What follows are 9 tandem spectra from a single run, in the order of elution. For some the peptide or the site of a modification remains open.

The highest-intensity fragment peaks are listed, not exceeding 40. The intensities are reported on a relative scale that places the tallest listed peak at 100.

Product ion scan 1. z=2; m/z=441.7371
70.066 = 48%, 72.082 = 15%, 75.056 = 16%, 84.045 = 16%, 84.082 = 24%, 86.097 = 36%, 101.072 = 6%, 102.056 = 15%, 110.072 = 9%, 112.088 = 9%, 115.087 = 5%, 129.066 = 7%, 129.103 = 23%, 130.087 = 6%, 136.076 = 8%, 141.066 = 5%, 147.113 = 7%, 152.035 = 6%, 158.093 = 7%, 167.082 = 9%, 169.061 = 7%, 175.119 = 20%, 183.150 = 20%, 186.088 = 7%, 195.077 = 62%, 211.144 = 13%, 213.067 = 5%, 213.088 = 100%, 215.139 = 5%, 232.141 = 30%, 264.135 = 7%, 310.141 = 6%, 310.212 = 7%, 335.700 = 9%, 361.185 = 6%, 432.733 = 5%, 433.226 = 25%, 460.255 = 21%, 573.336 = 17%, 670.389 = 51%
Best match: not identified

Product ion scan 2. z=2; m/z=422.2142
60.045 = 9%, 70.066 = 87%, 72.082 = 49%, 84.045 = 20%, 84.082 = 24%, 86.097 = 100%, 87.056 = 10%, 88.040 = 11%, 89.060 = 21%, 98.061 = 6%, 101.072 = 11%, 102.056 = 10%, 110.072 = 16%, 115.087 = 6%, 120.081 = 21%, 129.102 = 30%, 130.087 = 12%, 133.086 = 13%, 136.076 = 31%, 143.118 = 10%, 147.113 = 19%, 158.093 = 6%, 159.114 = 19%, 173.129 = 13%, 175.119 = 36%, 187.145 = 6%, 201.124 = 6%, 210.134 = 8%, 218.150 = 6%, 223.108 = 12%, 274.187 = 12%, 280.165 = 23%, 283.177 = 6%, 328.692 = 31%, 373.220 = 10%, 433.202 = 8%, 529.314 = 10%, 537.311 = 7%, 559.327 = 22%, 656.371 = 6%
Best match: no confident match

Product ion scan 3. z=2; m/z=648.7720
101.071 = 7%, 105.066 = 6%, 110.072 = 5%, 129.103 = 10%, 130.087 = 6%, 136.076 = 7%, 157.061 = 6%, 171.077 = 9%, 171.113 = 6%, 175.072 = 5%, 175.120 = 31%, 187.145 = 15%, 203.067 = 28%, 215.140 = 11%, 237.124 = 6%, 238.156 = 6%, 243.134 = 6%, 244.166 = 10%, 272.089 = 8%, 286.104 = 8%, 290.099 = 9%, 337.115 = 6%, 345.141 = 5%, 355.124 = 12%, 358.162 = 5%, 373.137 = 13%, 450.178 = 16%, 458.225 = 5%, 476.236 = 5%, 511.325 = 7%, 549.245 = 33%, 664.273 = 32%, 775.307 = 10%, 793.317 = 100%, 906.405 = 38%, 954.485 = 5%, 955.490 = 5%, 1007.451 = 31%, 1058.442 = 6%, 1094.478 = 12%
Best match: no peptide assigned

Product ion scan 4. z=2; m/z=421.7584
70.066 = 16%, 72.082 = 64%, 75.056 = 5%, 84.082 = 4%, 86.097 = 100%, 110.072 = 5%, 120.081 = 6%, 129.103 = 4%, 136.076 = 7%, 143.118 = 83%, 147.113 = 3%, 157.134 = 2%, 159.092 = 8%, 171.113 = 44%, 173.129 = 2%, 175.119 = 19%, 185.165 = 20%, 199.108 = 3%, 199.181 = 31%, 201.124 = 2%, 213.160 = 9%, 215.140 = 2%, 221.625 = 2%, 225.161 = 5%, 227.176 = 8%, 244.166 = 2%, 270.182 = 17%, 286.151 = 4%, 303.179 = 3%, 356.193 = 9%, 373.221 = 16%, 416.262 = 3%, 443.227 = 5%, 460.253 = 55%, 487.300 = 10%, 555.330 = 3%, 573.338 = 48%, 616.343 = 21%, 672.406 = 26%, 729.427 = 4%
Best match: GIVLSPTR, probability 90%
Ion assignments:
86.097,imm L/I
143.118,a2
72.082,imm V
460.253,y4
573.338,y5
171.113,b2
672.406,y6
185.165,int(IV-CO)
175.119,y1
270.182,b3
70.066,imm P
373.221,y3
356.193,y3-NH3
213.160,int(IV)
443.227,y4-NH3
199.108,int(PT)
555.330,y5-H2O
201.124,int(LS)
173.129,int(LS-CO)
221.625,y4-H2O 2+

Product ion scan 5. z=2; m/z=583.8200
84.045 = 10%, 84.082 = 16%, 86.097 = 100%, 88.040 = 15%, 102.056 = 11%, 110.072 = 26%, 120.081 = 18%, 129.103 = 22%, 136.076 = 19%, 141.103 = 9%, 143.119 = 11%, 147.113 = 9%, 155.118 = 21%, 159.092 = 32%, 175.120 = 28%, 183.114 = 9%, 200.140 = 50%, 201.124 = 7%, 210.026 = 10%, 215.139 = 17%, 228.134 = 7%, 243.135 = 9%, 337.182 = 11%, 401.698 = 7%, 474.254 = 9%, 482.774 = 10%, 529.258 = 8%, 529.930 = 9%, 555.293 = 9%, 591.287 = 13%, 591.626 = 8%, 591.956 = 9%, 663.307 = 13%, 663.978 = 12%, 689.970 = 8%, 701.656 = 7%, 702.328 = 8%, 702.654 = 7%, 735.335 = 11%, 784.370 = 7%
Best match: no reliable match

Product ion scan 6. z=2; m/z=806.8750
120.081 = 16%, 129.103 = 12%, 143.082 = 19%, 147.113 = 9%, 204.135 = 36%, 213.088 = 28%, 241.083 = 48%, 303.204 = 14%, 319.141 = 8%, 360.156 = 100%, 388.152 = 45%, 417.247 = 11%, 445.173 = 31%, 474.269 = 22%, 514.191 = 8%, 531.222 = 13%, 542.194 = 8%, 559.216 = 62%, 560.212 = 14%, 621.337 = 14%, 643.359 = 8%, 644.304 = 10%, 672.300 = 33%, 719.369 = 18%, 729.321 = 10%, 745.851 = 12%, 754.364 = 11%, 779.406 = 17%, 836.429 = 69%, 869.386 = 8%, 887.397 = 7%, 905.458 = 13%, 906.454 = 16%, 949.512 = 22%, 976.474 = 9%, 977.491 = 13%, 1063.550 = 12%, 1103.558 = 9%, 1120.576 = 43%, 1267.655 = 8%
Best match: GKSM[+15.9949]QDNPM[+15.9949]IAGFGK, probability 35%; else something else, probability 65%
Ion assignments:
836.429,y8
204.135,y2
120.081,imm F
531.222,b5-NH3
129.103,y1-H2O
147.113,y1

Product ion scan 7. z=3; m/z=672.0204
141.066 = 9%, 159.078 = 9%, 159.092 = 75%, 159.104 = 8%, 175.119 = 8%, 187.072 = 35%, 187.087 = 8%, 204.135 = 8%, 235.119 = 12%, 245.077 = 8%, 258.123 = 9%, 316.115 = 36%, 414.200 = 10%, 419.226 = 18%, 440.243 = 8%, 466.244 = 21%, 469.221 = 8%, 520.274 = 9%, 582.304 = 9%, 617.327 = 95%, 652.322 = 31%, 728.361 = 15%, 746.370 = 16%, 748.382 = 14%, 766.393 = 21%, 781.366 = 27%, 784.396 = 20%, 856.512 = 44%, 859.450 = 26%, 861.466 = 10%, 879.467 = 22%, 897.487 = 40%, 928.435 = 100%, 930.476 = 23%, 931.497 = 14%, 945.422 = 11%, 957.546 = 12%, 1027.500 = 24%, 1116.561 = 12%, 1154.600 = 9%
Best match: no peptide assigned

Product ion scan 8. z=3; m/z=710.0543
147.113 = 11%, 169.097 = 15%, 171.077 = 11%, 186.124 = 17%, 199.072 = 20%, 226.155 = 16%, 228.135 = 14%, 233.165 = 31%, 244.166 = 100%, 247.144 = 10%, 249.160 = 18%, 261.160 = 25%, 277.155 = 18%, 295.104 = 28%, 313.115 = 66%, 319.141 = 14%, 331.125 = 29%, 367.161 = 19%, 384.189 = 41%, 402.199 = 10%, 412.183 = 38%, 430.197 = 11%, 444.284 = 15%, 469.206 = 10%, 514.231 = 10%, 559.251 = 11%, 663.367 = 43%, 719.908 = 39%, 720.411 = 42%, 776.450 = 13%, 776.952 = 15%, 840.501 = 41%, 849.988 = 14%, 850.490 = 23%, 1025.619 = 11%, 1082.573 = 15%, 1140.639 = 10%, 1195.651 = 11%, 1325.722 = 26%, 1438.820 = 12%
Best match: not identified

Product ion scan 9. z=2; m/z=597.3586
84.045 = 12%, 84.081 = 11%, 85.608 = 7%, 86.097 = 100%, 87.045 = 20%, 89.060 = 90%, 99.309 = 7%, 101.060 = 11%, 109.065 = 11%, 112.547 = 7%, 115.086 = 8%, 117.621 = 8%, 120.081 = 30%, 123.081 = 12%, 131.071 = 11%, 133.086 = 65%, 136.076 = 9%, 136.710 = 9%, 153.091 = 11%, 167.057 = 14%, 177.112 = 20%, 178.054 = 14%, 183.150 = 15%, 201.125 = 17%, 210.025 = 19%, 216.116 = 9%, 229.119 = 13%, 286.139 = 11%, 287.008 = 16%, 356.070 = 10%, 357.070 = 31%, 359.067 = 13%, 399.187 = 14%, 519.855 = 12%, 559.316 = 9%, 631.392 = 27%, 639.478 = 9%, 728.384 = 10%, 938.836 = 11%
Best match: no reliable match

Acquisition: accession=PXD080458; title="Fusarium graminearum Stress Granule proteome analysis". The sample under study is from Fusarium graminearum. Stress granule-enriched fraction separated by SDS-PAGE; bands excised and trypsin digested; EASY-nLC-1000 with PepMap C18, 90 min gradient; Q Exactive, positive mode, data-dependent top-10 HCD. Sample conditions: extract: stress granule-enriched fraction. Peptides were generated by digestion with trypsin. MS instrument: Q Exactive.